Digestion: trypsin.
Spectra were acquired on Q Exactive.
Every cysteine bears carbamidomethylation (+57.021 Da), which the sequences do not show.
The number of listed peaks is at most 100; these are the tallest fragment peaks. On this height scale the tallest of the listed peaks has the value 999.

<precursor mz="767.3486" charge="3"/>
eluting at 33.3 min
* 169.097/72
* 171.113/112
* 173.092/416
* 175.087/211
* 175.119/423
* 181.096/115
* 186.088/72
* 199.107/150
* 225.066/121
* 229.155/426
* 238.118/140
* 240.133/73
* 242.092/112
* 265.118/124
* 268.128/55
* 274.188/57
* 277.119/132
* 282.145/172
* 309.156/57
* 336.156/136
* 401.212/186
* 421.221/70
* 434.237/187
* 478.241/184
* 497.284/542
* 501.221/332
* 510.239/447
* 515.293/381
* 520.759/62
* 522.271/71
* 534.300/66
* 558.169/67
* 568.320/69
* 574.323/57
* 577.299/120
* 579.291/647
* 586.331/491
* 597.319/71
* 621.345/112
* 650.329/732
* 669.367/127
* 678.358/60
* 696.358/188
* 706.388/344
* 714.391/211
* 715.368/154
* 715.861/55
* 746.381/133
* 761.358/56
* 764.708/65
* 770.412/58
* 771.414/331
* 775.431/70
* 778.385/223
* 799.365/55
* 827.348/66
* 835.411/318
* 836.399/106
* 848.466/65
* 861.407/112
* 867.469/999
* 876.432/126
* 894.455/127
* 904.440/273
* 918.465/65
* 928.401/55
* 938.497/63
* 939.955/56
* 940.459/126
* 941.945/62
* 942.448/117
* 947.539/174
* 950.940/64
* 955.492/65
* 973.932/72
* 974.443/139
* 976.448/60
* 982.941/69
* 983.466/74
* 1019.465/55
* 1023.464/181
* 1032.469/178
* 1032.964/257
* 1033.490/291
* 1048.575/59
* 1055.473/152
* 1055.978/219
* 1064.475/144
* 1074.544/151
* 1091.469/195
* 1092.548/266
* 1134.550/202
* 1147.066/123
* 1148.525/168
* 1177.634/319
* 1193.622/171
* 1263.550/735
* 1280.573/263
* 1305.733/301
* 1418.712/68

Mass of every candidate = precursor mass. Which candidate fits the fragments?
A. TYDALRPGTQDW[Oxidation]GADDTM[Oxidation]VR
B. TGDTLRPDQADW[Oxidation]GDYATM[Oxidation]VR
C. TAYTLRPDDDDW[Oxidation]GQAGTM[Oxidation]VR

Best fit: C

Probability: 90%
Fragment assignments:
ion	m/z
y1	175.119
y2	274.188
y3	421.221
y4	522.271
y5	579.291
y6	650.329
y7	778.385
y8	835.411
y17^2	982.941
y18^2	1064.475
b2	173.092
b3	336.156
b6	706.388
b8	918.465
b9	1033.490
b10	1148.525
b11	1263.550
y5-64	515.293
y6-64	586.331
y7-64	714.391
y8-64	771.414
y9-18	1019.465
y9-18^2	510.239
y17-64^2	950.940
y17-18^2	973.932
y18-64^2	1032.469
y18-18^2	1055.473
internal YTLR	534.300
internal PDDDD	558.169
y18-64^2+i	1032.964
y18-18^2+i	1055.978